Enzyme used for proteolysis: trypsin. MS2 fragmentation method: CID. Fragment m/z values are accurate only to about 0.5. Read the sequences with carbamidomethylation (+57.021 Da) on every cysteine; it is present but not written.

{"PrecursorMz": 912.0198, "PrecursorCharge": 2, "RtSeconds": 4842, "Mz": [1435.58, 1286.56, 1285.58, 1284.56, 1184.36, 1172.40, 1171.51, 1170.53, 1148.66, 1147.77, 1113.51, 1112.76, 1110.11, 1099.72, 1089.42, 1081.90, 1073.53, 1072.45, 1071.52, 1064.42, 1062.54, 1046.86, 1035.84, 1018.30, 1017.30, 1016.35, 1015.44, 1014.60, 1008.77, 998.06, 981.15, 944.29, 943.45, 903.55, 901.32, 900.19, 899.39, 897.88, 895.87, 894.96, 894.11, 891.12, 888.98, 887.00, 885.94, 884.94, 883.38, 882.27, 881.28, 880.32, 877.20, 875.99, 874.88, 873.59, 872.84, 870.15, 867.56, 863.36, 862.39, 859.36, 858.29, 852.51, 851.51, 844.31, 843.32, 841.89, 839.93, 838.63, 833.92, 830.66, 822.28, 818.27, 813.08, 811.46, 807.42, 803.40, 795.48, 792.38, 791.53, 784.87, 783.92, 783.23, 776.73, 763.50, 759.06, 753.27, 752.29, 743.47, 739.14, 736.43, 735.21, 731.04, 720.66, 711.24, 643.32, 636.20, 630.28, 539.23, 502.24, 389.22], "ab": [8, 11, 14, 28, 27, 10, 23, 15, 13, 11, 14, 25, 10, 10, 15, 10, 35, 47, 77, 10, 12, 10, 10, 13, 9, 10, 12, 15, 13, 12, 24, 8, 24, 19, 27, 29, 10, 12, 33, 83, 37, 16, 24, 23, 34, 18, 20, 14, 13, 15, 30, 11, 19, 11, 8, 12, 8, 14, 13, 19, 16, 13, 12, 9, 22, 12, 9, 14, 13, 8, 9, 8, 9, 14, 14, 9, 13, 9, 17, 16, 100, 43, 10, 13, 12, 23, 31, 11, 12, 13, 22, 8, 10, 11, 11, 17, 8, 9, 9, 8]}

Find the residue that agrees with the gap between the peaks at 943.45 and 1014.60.
Taking the difference yields 71.15, in agreement with alanine (A), residue mass 71.04.

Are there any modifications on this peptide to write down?
No modifications to list.

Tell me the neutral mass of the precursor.
M = (m/z − 1.00728) × 2 = 1822.025 Da.

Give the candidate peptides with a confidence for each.
AGEPLANVGATVQLLIEK (0.99)

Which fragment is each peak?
[(389.22, "y3 +IEK"), (502.24, "y4 +L"), (743.47, "y6 +QL"), (943.45, "y8 +TV"), (1014.60, "y9 +A"), (1071.52, "y10 +G"), (1170.53, "y11 +V"), (1284.56, "y12 +N"), (783.92, "y15++ +PLA"), (539.23, "b6"), (752.29, "b8 +NV"), (880.32, "b10 +GA"), (636.20, "b7-NH3"), (735.21, "b8-NH3"), (863.36, "b10-NH3"), (944.29, "y8 iso1"), (1015.44, "y9 iso1"), (1072.45, "y10 iso1"), (1285.58, "y12 iso1")]

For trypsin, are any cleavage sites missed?
Missed sites: 0.

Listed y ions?
y3, y4, y6, y8, y9, y10, y11, y12 and y15.

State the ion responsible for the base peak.
That's y15++ at m/z 783.92, in other words the last 15 residues (PLANVGATVQLLIEK), charge 2+.

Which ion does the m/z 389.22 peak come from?
The peak at m/z 389.22 is y3: the last 3 residues (IEK), charge 1+.